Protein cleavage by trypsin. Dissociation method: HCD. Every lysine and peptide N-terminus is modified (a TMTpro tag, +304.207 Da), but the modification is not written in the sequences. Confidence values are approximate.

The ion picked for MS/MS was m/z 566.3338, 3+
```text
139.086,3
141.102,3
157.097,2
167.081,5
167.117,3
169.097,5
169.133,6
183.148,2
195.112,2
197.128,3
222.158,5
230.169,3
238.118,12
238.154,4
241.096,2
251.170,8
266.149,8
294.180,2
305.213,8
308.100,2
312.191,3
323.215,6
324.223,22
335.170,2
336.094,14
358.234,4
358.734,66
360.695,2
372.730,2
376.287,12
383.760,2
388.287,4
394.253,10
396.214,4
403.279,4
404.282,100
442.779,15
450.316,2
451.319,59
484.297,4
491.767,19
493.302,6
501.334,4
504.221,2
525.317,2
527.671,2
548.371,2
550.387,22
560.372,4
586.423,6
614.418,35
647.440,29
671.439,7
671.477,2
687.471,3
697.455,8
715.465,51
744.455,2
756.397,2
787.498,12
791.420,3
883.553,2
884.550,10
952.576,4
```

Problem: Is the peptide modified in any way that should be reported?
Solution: Yes, it has phosphorylation on S7.

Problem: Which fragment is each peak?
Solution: y1 451.319; y2 550.387; y3 647.440; y3++ 324.223; y6++ 491.767; b1 404.282; b2 501.334; b3 614.418; b4 715.465; b6 883.553; y4-H3PO4++ 358.734; y5-H3PO4 787.498; y5-H3PO4++ 394.253; y6-H3PO4 884.550; y6-H3PO4++ 442.779; y7-H3PO4++ 493.302; b4-H2O 697.455; b7-H3PO4 952.576; a1 376.287; a3 586.423; a4 687.471; internal PA-CO 141.102; internal PA 169.097; internal PV-CO 169.133; internal PV 197.128; internal PIT-H2O 294.180; internal PIT 312.191; internal PAS[+79.9663] 336.094; tag ion 305.213

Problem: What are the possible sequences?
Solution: VPITPAS[+79.9663]PVK
Probability correct: 99%

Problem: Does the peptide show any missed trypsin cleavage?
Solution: None were missed.

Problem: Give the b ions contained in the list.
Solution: b1, b2, b3, b4 and b6.

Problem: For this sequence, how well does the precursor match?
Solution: Referenced to the computed m/z of 566.3347, the error is -1.5 ppm.

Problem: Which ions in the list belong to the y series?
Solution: y1, y2, y3 and y6.